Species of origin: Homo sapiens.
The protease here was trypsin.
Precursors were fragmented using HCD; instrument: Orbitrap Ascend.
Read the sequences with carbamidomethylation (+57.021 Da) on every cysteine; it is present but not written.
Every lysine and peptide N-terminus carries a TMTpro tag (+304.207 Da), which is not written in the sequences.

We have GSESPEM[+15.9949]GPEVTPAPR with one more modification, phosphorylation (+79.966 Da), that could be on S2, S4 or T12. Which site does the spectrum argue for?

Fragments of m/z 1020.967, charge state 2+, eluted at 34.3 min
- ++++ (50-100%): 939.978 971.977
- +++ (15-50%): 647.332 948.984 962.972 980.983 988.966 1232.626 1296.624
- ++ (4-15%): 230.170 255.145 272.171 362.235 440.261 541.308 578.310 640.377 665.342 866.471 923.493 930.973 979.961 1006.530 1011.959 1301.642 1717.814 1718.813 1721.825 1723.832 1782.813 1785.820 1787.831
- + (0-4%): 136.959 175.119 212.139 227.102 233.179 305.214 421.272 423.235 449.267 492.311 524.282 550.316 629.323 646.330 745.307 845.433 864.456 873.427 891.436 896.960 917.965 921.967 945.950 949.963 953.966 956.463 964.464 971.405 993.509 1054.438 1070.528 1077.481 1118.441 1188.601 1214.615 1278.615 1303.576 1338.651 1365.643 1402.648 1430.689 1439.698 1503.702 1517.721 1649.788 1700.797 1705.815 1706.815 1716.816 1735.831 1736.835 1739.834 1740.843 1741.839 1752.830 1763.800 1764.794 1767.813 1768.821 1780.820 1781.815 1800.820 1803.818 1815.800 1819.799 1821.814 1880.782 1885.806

Judged by b2 at 449.267 and b3 at 578.310, the fit is to S4 and not to S2. Fits S4, not T12: y5 at 541.308, y9 at 923.493 and y12 at 1296.624. Site assignment: S4 (GSES[+79.9663]PEM[+15.9949]GPEVTPAPR).

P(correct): 99%
Assignments: y1 175.119, y2-NH3 255.145, y2 272.171, cleaved tag 305.214, b1 362.235, a2 421.272, y4-NH3 423.235, y4 440.261, b2 449.267, y5-NH3 524.282, y5 541.308, a3 550.316, b3 578.310, y6 640.377, b4-H3PO4 647.332, b4 745.307, y8 866.471, b6-H3PO4 873.427, y9 923.493, b6 971.405, parent-H3PO4^2 971.977, parent-CH4SO^2 988.966, y10-CH4SO 1006.530, parent-H2O^2 1011.959, b7-CH4SO 1054.438, y10 1070.528, b8-H3PO4 1077.481, b7 1118.441, y12-CH4SO 1232.626, y12-H2O 1278.615, y12 1296.624, b10-H3PO4 1303.576, y13-H3PO4 1365.643, b11-H3PO4 1402.648, b12-H3PO4 1503.702, b15-H3PO4 1768.821